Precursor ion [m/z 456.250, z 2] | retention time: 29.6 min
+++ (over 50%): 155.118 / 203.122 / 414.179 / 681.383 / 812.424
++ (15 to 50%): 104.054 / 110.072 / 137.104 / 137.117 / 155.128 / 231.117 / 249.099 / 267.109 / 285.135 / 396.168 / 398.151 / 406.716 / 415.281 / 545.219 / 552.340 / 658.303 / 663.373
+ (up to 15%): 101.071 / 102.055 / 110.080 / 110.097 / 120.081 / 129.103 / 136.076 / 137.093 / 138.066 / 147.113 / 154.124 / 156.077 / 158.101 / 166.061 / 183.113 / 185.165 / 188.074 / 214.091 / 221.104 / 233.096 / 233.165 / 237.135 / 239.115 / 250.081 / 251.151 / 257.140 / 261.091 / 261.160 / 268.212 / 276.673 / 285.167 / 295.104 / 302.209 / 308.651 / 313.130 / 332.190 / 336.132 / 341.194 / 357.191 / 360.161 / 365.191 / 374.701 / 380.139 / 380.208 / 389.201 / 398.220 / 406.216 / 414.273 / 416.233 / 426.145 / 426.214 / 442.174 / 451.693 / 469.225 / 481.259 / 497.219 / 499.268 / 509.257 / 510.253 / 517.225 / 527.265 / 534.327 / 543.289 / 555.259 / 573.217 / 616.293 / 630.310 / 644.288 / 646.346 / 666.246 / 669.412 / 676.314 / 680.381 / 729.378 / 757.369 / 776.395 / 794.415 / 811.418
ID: VMEHFIK[+8.0142]
Probability: 99%
Mods: a heavy SILAC label on K7 | Molecular formula: C36[13C]6H66N8[15N]2O10S | Monoisotopic mass: 910.4826 Da | Bond coverage: 6 of 6 | Protein match: Endoplasmic reticulum chaperone BiP (HSPA5, P11021) | Protein positions: 262-268 | Taxon: Homo sapiens | Order not shown by the fragments: none
Annotated peaks: 155.128: y1, 268.212: y2, 415.281: y3, 552.340: y4, 276.673: y4++, 681.383: y5, 341.194: y5++, 812.424: y6, 406.716: y6++, 231.117: b2, 360.161: b3, 497.219: b4, 644.288: b5, 757.369: b6, 137.117: y1-H2O, 534.327: y4-H2O, 663.373: y5-H2O, 332.190: y5-H2O++, 794.415: y6-H2O, 203.122: a2, 469.225: a4, 616.293: a5, 729.378: a6, 233.096: ME-CO internal, 233.165: FI-CO internal, 239.115: EH-CO internal, 249.099: EH-H2O internal, 257.140: HF-CO internal, 261.091: ME internal, 261.160: FI internal, 267.109: EH internal, 285.135: HF internal, 380.139: MEH-H2O internal, 396.168: EHF-H2O internal, 398.151: MEH internal, 398.220: HFI internal, 414.179: EHF internal, 527.265: EHFI internal, 545.219: MEHF internal, 102.055: imm E, 104.054: imm M, 110.072: imm H, 120.081: imm F

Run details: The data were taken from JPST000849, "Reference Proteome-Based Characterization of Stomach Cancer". Origin (species): Homo sapiens. Experimental condition: strain: SNU-16; material: cells; health: stomach cancer; fraction: fraction 6. Proteins were cut into peptides with trypsin. Fragmentation was carried out by HCD, with Q Exactive as the instrument.